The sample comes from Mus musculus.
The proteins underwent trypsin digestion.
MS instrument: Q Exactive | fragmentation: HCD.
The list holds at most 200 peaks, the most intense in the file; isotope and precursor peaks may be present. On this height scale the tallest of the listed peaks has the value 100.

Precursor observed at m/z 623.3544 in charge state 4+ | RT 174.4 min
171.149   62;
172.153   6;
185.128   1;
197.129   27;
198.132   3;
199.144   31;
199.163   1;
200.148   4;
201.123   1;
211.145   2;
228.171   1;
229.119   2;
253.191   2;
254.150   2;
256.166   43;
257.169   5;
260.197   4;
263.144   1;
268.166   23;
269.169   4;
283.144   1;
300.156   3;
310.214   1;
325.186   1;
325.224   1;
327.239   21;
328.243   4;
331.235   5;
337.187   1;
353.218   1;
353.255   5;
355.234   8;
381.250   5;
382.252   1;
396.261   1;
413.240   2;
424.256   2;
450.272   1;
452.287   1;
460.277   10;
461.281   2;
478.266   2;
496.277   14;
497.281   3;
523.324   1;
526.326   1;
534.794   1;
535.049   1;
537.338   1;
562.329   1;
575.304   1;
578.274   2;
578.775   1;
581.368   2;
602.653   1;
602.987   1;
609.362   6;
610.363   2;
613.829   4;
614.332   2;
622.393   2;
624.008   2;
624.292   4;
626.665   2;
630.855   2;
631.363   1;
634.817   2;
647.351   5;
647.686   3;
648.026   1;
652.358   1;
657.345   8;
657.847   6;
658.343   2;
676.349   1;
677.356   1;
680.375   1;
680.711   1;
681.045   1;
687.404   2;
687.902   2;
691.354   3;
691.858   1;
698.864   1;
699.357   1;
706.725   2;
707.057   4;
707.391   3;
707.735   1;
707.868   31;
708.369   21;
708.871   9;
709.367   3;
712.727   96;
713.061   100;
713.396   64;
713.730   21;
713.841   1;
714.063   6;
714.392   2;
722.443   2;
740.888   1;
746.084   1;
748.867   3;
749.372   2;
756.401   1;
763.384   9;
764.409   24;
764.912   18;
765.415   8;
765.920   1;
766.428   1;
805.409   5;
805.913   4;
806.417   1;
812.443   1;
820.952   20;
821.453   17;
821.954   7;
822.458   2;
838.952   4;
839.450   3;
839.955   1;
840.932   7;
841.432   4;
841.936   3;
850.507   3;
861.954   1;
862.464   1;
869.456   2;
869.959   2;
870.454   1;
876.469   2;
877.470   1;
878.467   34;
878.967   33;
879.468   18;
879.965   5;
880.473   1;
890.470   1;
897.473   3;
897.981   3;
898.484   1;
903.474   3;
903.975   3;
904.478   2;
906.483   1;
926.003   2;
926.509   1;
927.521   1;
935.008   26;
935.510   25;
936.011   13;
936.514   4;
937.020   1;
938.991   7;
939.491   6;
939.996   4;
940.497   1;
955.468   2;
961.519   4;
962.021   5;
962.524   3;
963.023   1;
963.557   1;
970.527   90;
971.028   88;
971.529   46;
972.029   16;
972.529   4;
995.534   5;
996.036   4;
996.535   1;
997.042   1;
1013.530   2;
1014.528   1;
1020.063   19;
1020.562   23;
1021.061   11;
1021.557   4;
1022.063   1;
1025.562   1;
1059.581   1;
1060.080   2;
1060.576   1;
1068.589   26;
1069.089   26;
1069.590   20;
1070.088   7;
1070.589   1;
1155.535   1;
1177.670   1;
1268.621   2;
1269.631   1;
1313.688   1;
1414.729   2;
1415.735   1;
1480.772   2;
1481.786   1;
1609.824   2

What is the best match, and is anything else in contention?
1) VVGVPVALDLITSGRHISTDEALK: 0.99

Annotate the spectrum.
713.061 is y20+++ 13C | 712.727 is y20+++ | 970.527 is y18++ | 971.028 is y18++ 13C | 713.396 is y20+++ 13C2 | 171.149 is a2 | 971.529 is y18++ 13C2 | 256.166 is b3 | 878.467 is y16++ | 878.967 is y16++ 13C | 199.144 is b2 | 707.868 is y13++ | 197.129 is int(VP) | 1068.589 is y20++ | 935.008 is y17++ | 1069.089 is y20++ 13C | 935.510 is y17++ 13C | 764.409 is y14++ | 1020.562 is y19++ 13C | 268.166 is int(PVA) | 327.239 is a4 | 713.730 is y20+++ 13C3 | 708.369 is y13++ 13C | 820.952 is y15++ | 1069.590 is y20++ 13C2 | 1020.063 is y19++ | 764.912 is y14++ 13C | 879.468 is y16++ 13C2 | 821.453 is y15++ 13C | 972.029 is y18++ 13C3 | 496.277 is int(PVALD) | 936.011 is y17++ 13C2 | 1021.061 is y19++ 13C2 | 460.277 is y4 | 763.384 is y7 | 708.871 is y13++ 13C2 | 765.415 is y14++ 13C2 | 355.234 is b4 | 657.345 is y12++ | 821.954 is y15++ 13C2 | 1070.088 is y20++ 13C3 | 609.362 is int(PVALDL) | 657.847 is y12++ 13C | 172.153 is a2 13C | 381.250 is int(PVAL) | 257.169 is b3 13C | 962.021 is y18-H2O++ 13C | 331.235 is y3 | 879.965 is y16++ 13C3 | 647.351 is y18+++ | 936.514 is y17++ 13C3 | 961.519 is y18-H2O++ | 613.829 is y11++ | 260.197 is y2 | 269.169 is int(PVA) 13C | 328.243 is a4 13C | 1021.557 is y19++ 13C3 | 200.148 is b2 13C | 300.156 is int(ALD) | 497.281 is int(PVALD) 13C | 198.132 is int(VP) 13C | 647.686 is y18+++ 13C | 850.507 is b9 | 962.524 is y18-H2O++ 13C2 | 709.367 is y13++ 13C3 | 254.150 is int(GVP) | 1414.729 is y13 | 658.343 is y12++ 13C2 | 1060.080 is y20-NH3++ | 869.959 is y16-NH3++ | 926.003 is y17-H2O++ | 614.332 is y11++ 13C | 876.469 is y8 | 413.240 is int(ALDL) | 461.281 is y4 13C | 1013.530 is y9 | 869.456 is y16-H2O++ | 229.119 is int(LD) | 610.363 is int(PVALDL) 13C | 822.458 is y15++ 13C3 | 765.920 is y14++ 13C3 | 680.375 is y19+++ | 926.509 is y17-H2O++ 13C | 680.711 is y19+++ 13C | 681.045 is y19+++ 13C2 | 1415.735 is y13 13C | 575.304 is y5 | 648.026 is y18+++ 13C2 | 382.252 is int(PVAL) 13C | 963.023 is y18-H2O++ 13C3 | 1059.581 is y20-H2O++ | 228.171 is a3 | 698.864 is y13-H2O++ | 353.218 is int(VGVP) | 1313.688 is y12 | 452.287 is b5 | 870.454 is y16-NH3++ 13C | 877.470 is y8 13C | 676.349 is y6 | 1060.576 is y20-NH3++ 13C | 699.357 is y13-NH3++ | 1014.528 is y9 13C | 185.128 is int(AL) | 201.123 is int(IS) | 812.443 is y15-NH3++

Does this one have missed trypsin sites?
1 missed, following R15.